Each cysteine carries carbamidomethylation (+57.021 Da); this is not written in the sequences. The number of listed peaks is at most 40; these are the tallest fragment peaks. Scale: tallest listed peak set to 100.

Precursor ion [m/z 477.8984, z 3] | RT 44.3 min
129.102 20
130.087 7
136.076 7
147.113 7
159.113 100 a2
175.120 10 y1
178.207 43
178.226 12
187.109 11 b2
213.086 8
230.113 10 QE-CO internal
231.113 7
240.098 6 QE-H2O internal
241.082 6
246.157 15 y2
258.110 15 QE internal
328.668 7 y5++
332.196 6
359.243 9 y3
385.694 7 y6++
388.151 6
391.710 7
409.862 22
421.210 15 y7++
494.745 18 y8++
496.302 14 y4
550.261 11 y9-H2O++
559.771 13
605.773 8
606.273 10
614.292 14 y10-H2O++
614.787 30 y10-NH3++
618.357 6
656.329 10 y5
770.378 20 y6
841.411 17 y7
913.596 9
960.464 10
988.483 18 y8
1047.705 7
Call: SVQEFANCHLAR [very high, 99%]
Modifications: only the fixed ones | Calculated mass: 1430.6725 Da | Precursor error: +0.6 ppm | Share of listed intensity explained: 62% | Bonds covered: 9 of 11 | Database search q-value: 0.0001 | Observed mass: 1430.673 Da | Order taken from the database: S1-V2, Q3-E4

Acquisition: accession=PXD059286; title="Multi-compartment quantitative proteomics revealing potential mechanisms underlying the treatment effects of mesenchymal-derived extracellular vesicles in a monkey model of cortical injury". Sample: Macaca mulatta. Recorded for this sample: material: depleted plasma; health: cortical injury of primary motor cortex; time: 14 days after injury (before second infusion). Digestion enzyme: trypsin. How were the spectra acquired? On Orbitrap Fusion Lumos, using HCD.